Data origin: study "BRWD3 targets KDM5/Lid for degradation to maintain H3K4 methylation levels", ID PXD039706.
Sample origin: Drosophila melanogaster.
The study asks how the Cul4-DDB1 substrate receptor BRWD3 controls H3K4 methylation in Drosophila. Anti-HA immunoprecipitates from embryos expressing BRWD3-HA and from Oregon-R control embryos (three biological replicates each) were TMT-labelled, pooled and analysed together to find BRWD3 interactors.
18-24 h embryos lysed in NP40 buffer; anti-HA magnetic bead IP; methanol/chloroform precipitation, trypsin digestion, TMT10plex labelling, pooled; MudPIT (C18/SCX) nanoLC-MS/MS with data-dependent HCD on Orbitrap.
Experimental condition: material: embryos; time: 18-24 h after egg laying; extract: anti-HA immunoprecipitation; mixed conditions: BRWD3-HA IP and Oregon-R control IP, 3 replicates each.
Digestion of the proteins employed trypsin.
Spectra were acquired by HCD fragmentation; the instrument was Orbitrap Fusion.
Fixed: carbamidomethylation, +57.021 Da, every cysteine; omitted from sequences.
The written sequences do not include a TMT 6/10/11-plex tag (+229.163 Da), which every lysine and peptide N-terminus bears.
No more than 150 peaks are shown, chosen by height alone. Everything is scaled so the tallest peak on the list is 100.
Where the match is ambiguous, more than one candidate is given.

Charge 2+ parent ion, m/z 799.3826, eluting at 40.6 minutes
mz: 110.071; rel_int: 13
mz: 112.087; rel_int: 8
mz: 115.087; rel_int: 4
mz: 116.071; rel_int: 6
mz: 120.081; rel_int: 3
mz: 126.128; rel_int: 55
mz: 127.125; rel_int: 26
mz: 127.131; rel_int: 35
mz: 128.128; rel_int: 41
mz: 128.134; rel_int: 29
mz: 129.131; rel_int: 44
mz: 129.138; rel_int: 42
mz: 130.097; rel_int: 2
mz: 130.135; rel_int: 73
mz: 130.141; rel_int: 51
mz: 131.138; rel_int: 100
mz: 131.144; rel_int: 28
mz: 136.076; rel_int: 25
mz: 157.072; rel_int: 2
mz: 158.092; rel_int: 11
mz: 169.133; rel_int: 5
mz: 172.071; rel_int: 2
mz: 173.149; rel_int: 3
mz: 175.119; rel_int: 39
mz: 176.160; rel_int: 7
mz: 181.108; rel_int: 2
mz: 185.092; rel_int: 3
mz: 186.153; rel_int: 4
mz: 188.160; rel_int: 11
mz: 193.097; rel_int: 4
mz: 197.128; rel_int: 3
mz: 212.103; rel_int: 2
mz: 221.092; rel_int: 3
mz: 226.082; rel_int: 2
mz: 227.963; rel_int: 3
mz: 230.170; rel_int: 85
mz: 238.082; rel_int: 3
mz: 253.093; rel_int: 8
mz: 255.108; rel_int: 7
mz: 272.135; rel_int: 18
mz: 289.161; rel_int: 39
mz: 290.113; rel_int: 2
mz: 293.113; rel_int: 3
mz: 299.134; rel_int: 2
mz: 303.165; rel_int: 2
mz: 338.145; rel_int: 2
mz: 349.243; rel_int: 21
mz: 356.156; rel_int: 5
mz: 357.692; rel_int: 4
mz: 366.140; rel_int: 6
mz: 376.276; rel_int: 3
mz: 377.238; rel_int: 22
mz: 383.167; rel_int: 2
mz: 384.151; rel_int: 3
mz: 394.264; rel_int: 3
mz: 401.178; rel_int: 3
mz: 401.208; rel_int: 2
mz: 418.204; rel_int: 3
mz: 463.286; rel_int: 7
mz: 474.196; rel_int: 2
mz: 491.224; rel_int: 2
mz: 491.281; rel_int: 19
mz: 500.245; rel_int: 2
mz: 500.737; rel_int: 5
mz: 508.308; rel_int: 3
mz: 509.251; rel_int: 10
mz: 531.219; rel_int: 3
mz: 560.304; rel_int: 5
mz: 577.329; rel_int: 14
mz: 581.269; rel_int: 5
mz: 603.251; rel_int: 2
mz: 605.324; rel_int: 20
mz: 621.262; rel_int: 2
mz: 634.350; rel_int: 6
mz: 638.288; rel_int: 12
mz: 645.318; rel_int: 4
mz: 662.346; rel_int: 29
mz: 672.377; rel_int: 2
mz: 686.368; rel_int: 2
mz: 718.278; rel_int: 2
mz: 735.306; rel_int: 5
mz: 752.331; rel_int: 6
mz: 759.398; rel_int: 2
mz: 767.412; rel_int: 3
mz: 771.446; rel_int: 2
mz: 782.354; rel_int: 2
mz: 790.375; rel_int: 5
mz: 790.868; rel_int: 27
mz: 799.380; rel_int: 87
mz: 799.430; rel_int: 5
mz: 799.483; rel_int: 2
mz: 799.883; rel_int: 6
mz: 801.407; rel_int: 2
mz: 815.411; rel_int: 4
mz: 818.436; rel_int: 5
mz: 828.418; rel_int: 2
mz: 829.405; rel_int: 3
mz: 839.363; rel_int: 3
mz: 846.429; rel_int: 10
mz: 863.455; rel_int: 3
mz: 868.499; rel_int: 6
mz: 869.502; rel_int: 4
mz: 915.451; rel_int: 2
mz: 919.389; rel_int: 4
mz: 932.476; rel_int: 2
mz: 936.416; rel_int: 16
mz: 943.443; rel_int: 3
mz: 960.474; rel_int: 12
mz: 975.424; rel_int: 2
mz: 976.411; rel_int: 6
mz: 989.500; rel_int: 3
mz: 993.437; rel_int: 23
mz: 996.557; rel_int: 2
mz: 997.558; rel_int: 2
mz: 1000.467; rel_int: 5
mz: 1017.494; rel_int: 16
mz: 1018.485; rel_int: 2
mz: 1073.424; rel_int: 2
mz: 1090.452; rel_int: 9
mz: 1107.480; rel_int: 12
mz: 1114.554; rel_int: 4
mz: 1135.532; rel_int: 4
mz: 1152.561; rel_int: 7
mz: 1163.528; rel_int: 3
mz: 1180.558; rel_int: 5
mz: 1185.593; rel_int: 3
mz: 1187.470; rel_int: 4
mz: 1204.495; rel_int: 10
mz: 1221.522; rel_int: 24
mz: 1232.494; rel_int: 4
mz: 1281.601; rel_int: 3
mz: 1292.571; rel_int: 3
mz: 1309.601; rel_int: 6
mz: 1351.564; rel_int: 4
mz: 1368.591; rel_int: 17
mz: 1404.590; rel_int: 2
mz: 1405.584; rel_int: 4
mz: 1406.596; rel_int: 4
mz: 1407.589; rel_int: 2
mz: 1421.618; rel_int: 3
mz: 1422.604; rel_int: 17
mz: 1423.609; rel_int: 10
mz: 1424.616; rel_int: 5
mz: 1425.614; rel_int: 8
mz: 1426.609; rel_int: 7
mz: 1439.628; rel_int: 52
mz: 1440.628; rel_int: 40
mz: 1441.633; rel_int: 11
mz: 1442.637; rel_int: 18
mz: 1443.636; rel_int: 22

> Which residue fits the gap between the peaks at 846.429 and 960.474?
The spacing comes out at 114.045. That corresponds to asparagine (N), residue mass 114.043.

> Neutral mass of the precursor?
Take the m/z, subtract 1.00728, multiply what remains by 2, and you get 1596.751 Da.

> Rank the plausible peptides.
FNNGPSNGYENR
Posterior probability: 99%

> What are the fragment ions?
112.09	immonium R-NH3
120.08	immonium F
126.13	tag reporter
127.13	tag reporter
127.13	tag reporter
128.13	tag reporter
128.13	tag reporter
129.13	tag reporter
129.14	tag reporter
130.14	tag reporter
130.14	tag reporter
131.14	tag reporter
131.14	tag reporter
136.08	immonium Y
158.09	y1-NH3
172.07	int(NG)
175.12	y1
185.09	int(PS)
193.10	int(GY-CO)
221.09	int(GY)
230.17	cleaved tag
272.14	y2-NH3
289.16	y2
293.11	int(YE)
299.13	int(PSN)
349.24	a1
356.16	int(NGPS)
377.24	b1
383.17	int(NNGP)
401.18	y3-NH3
418.20	y3
463.29	a2
491.28	b2
577.33	a3
581.27	y4
605.32	b3
621.26	y5-NH3
634.35	a4
638.29	y5
645.32	b4-NH3
662.35	b4
735.31	y6-NH3
752.33	y6
759.40	b5
790.38	prec-H2O^2+
790.87	prec-NH3^2+
799.38	prec^2+
799.88	prec^2+ iso1
818.44	a6
828.42	b6-H2O
829.41	b6-NH3
839.36	y7
846.43	b6
919.39	y8-NH3
932.48	a7
936.42	y8
943.44	b7-NH3
960.47	b7
975.42	y9-H2O
976.41	y9-NH3
989.50	a8
993.44	y9
1000.47	b8-NH3
1017.49	b8
1090.45	y10-NH3
1107.48	y10
1152.56	a9
1163.53	b9-NH3
1180.56	b9
1204.50	y11-NH3
1221.52	y11
1281.60	a10
1292.57	b10-NH3
1309.60	b10